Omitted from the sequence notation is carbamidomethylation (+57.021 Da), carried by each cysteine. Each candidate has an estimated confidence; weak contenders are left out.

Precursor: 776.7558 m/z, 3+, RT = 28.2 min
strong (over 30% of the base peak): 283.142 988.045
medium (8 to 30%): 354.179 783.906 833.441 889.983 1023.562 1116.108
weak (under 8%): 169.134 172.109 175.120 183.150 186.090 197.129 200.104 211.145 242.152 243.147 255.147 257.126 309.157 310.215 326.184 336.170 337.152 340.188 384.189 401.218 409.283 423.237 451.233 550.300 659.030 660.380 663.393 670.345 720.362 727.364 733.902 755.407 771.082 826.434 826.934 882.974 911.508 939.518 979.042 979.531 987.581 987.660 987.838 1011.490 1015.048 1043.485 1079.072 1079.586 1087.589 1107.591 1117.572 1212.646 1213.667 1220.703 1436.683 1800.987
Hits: {"PGQAPVLVINANNERPSGIPER": "moderate", "PGQAPVLVIDPSNERPSGIPER": "very low"}
The fragments do not clearly separate these candidates.
Annotation for the leading candidate:
988.045 → y18(2+)
283.142 → b3
354.179 → b4
1023.562 → y19(2+)
833.441 → y15(2+)
1116.108 → y21(2+)
889.983 → y16(2+)
783.906 → y14(2+)
939.518 → y17(2+)
326.184 → a4
255.147 → a3
175.120 → y1
979.531 → y18-NH3(2+)
727.364 → y13(2+)
771.082 → prec-NH3(3+)
337.152 → b4-NH3
172.109 → internal QA-CO
1087.589 → y20(2+)
755.407 → y7
197.129 → internal PV
401.218 → y3
211.145 → internal IP
169.134 → internal PV-CO
1107.591 → y21-NH3(2+)
257.126 → internal GQA
409.283 → internal PVLV
310.215 → internal PVL
183.150 → internal IP-CO
663.393 → b7
200.104 → internal QA
384.189 → y3-NH3
451.233 → b5
550.300 → b6
186.090 → internal GQ
340.188 → internal IPE
336.170 → b4-H2O
423.237 → a5
1015.048 → y19-NH3(2+)
670.345 → y12(2+)
1436.683 → y13-NH3
979.042 → y18-H2O(2+)
911.508 → y8
1079.072 → y20-NH3(2+)

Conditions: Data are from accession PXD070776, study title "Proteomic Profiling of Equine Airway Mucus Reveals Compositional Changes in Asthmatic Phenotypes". Biological source: Equus caballus. The study asks how the protein composition of airway mucus changes in equine asthma. Mucus was isolated from bronchoalveolar lavage fluid of healthy horses and of horses with mild to moderate or severe asthma, mostly in technical triplicate, and quantified by label-free proteomics. Sample conditions: material: airway mucus from bronchoalveolar lavage fluid; extract: Alcian Blue precipitated mucus pellet, FASP tryptic digest. Digestion was done with trypsin. Spectra were acquired by HCD fragmentation; the instrument was Q Exactive HF.